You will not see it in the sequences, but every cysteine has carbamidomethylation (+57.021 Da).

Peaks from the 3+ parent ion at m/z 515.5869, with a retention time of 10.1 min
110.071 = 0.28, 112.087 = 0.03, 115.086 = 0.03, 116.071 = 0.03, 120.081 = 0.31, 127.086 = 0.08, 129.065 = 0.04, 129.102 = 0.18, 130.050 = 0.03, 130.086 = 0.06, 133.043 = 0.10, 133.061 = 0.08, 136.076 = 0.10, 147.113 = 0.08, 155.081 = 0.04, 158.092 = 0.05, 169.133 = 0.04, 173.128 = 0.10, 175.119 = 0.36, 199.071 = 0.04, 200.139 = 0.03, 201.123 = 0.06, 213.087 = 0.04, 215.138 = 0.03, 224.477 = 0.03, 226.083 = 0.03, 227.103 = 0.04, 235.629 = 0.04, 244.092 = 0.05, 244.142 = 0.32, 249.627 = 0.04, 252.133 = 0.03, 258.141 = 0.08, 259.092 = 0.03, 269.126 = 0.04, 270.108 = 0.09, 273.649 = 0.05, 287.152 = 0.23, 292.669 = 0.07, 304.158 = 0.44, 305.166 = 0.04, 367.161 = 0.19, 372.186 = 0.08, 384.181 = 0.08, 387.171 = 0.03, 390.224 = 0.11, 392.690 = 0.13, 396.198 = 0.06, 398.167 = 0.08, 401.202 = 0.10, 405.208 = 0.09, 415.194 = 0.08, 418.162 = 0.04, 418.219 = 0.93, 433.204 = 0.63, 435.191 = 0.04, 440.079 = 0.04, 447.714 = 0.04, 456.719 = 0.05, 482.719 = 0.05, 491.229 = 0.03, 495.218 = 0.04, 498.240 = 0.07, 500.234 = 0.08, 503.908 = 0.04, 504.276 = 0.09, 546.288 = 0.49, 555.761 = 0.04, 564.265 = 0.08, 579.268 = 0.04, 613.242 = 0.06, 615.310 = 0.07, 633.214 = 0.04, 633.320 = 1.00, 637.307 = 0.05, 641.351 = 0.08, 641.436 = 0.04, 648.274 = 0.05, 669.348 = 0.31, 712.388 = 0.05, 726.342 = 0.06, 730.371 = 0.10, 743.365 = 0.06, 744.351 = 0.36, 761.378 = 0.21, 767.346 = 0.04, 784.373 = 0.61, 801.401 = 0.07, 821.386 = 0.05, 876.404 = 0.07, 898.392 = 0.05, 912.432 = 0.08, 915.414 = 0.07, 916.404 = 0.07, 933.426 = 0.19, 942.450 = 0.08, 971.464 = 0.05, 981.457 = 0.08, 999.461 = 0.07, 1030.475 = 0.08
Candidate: FRNPPGDQSLEER, probability 99%
Modified residues: none
Elemental formula: C65H101N21O23
Error: +0.6 ppm
Bond coverage: 10 of 12
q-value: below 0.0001
Neutral mass: 1543.739 Da
Order taken from the database: F1-N3
Peak identities: y5 633.320, b3 418.219, y3 433.204, b7 784.373, y4 546.288, y2 304.158, y6-NH3 744.351, y1 175.119, imm(F) 120.081, b6 669.348, b2-NH3 287.152, y6 761.378, y8 933.426, internal PPGD 367.161, b7 2+ 392.690, a3 390.224, internal SL-CO 173.128, internal PGD 270.108, b4 2+ 258.141, y3-H2O 415.194, b8 912.432, b9 2+ 500.234, b7-NH3 2+ 384.181, y10 2+ 564.265, y6-H2O 2+ 372.186, y9 1030.475, b9-H2O 981.457, a6 641.351, internal PGDQ 398.167, internal PG-CO 127.086, y5-H2O 615.310, y8-NH3 916.404, b4-NH3 498.240, y7 876.404, b9 999.461, y8-H2O 915.414, y6-H2O 743.365, internal SL 201.123, internal DQ 244.092, y4 2+ 273.649, y1-NH3 158.092, a9 971.464, b8 2+ 456.719, internal PPGDQ 495.218, y10-NH3 2+ 555.761, internal PG 155.081, b7-NH3 767.346, b4-NH3 2+ 249.627, b8-H2O 2+ 447.714, b9-H2O 2+ 491.229, internal EE 259.092, internal PPG 252.133, imm(R-NH3) 112.087

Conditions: Source organism: Canis lupus lupus. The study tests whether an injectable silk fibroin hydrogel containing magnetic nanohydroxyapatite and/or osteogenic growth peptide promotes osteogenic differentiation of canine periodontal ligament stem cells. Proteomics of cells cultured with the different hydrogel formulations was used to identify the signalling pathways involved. Sample details: material: periodontal ligament stem cells. Proteins were cut into peptides with trypsin. Run on Q Exactive.